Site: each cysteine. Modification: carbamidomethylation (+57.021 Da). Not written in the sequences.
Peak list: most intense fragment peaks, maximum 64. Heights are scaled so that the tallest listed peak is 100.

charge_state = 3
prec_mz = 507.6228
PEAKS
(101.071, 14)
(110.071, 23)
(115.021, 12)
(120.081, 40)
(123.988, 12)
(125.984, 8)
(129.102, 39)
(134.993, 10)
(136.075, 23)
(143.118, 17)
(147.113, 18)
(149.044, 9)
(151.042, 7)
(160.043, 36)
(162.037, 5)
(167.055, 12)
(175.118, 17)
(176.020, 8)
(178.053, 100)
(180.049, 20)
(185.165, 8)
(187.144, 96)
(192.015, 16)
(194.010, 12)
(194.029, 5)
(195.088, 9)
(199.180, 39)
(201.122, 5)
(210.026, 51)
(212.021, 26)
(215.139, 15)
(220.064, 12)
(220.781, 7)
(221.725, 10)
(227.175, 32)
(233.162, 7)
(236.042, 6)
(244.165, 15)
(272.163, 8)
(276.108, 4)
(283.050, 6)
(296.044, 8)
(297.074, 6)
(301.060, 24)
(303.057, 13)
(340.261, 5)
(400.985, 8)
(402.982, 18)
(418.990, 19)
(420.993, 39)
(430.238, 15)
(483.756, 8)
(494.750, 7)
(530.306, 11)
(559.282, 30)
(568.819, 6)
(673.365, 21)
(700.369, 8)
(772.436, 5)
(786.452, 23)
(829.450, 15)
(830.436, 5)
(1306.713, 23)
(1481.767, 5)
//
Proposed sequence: TLGLLGHGELGGAVAR
Confidence: 0.99
Calculated monoisotopic mass: 1519.8471 Da; Intensity explained: 21%; Bonds covered: 8 of 15; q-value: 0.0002; Precursor neutral mass: 1519.847 Da; Stretches of unproven order: T1-L2, L5-G6, E9-L10, G11-A15
Peak annotations: imm(H) (110.071) | y1+ (175.118) | a2+ (187.144) | b2+ (215.139) | a3+ (244.165) | b3+ (272.163) | y10++ (483.756) | y6+ (530.306) | y12++ (568.819) | y8+ (772.436) | y9+ (829.450) | y14+ (1306.713)

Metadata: Peptides were generated by digestion with trypsin. Data were collected on Orbitrap Fusion. Fragments with a clear isotope pattern were recalculated as singly charged ions.